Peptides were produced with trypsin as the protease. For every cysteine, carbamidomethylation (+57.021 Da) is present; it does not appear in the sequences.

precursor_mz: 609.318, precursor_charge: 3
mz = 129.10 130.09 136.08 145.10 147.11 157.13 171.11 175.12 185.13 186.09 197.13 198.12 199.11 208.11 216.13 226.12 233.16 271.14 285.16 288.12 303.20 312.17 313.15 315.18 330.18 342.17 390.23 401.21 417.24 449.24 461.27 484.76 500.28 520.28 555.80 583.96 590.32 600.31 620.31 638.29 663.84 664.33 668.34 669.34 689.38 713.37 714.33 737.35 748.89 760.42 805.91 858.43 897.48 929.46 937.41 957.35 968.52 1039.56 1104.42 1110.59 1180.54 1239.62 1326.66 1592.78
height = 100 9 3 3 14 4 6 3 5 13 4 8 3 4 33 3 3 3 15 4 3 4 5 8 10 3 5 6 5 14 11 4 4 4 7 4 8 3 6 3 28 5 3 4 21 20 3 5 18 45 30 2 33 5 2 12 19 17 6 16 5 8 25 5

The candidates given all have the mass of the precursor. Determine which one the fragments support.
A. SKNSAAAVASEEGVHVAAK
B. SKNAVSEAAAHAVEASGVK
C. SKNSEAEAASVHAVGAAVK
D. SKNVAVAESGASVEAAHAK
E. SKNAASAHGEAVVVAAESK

Answer B: SKNAVSEAAAHAVEASGVK. Tally of matched b and y ions: 6 for A, 28 for B, 5 for C, 8 for D and 8 for E.

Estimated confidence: near certain
Assignments:
129.10 → y1-H2O
130.09 → y1-NH3
147.11 → y1
171.11 → internal-AV
186.09 → internal-NA
198.12 → b2-H2O
199.11 → b2-NH3
216.13 → b2
285.16 → b6-H2O^2+
288.12 → internal-SEA
303.20 → y3
312.17 → b3-H2O
313.15 → b3-NH3
330.18 → b3
390.23 → y4
401.21 → b4
449.24 → y9^2+
461.27 → y5
484.76 → y10^2+
500.28 → b5
520.28 → y11^2+
555.80 → y12^2+
590.32 → y6
620.31 → y13^2+
663.84 → y14^2+
689.38 → y7
713.37 → y15^2+
748.89 → y16^2+
760.42 → y8
805.91 → y17^2+
858.43 → b9
897.48 → y9
929.46 → b10
968.52 → y10
1039.56 → y11
1110.59 → y12
1239.62 → y13
1326.66 → y14
1592.78 → y17-H2O